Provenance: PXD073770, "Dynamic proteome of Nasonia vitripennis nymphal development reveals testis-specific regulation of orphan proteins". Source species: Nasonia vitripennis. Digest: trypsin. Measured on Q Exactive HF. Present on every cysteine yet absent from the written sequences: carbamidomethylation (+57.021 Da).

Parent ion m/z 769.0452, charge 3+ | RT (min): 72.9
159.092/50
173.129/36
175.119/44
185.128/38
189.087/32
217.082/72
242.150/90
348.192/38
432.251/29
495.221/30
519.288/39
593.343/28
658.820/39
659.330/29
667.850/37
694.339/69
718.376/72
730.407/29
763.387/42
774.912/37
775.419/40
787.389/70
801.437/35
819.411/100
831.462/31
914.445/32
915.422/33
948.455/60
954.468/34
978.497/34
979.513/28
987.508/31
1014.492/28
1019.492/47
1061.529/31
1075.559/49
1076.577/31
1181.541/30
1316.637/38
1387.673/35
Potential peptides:
- ALGEDFVSVAGGTNGEAHAFLSR (0.90)
Chemical formula: C100H153N29O34 | Calculated monoisotopic mass: 2304.1135 Da | Precursor mass error: +0.1 ppm | Explained intensity: 34% | Bond coverage: 10 of 22
Peaks accounted for: 175.119 = y1; 185.128 = b2; 242.150 = b3; 348.192 = int FLS; 593.343 = y5; 658.820 = y13++; 694.339 = y14++; 730.407 = y6; 787.389 = y16++; 801.437 = y7; 987.508 = y9; 1316.637 = y13; 1387.673 = y14